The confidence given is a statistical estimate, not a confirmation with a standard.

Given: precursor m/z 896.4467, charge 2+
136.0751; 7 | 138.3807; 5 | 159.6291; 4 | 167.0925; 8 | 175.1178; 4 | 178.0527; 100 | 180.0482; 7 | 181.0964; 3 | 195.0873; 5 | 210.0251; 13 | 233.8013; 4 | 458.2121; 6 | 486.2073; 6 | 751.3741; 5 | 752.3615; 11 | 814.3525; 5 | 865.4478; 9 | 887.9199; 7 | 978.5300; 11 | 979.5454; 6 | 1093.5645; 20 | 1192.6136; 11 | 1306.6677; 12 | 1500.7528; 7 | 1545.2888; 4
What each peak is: Y immonium = 136.08, y1 = 175.12, a4 = 458.21, b4 = 486.21, y6 = 752.36, b7 = 814.35, y7 = 865.45, precursor-NH3++ = 887.92, y8 = 978.53, y9 = 1093.56, y10 = 1192.61, y11 = 1306.67, y13 = 1500.75
Putative peptide: YQGHNVDIITFNQSR (99%)
Modifications: none; Calculated mass: 1790.8700 Da; Precursor error: +4.9 ppm; Bonds covered: 8 of 14; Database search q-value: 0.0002; Protein match: UTP--glucose-1-phosphate uridylyltransferase (ASPBRDRAFT_59659, A0A1L9U4G0); Taxon: Aspergillus brasiliensis; Observed mass: 1790.879 Da

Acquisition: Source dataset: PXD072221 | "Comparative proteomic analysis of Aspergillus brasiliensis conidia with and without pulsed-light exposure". This sample is of Aspergillus brasiliensis CBS 101740 origin. Sample conditions: strain: CBS 101740; material: conidia; treatment: untreated control; dose: 0 J/cm2. Protein cleavage by trypsin. Instrument of acquisition: Q Exactive HF.